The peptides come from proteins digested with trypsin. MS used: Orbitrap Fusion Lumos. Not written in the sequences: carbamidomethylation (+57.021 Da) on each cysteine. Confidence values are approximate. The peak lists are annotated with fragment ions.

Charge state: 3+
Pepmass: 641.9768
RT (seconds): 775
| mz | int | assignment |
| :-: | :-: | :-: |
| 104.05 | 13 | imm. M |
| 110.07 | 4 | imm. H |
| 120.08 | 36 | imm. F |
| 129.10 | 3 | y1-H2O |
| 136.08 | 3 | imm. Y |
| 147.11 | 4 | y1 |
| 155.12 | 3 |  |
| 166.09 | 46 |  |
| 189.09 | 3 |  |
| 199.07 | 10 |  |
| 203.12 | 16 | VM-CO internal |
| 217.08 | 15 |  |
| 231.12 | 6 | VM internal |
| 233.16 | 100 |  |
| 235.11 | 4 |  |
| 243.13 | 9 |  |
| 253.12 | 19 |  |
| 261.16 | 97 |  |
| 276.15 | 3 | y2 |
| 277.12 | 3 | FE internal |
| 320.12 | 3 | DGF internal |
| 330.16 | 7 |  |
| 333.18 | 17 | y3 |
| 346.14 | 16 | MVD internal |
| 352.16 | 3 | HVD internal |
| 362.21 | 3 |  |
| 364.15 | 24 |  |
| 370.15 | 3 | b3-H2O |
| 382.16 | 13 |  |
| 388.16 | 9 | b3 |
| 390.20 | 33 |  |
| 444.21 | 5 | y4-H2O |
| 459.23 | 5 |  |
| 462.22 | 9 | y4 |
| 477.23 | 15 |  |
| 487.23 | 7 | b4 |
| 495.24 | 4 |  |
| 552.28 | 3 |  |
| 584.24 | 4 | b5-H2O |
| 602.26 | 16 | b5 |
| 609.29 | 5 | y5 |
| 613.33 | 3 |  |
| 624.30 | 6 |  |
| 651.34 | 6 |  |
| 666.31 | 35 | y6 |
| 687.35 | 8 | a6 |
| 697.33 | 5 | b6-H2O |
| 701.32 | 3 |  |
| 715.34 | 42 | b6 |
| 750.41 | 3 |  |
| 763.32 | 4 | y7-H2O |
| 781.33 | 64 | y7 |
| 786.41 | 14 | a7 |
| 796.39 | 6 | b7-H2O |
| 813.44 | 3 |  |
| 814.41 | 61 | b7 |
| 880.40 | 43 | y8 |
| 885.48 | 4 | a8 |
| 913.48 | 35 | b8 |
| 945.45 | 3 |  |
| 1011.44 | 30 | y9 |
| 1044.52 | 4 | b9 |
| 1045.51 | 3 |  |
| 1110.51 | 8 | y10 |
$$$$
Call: YSHVDLVVMVDGFEGEK
Probability: 99%
Other possibilities: n/a
Mods: none
Calculated monoisotopic mass: 1922.9084 Da
Intensity explained: 55%
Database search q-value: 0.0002
Neutral mass: 1922.909 Da
Stretches of unproven order: Y1-H3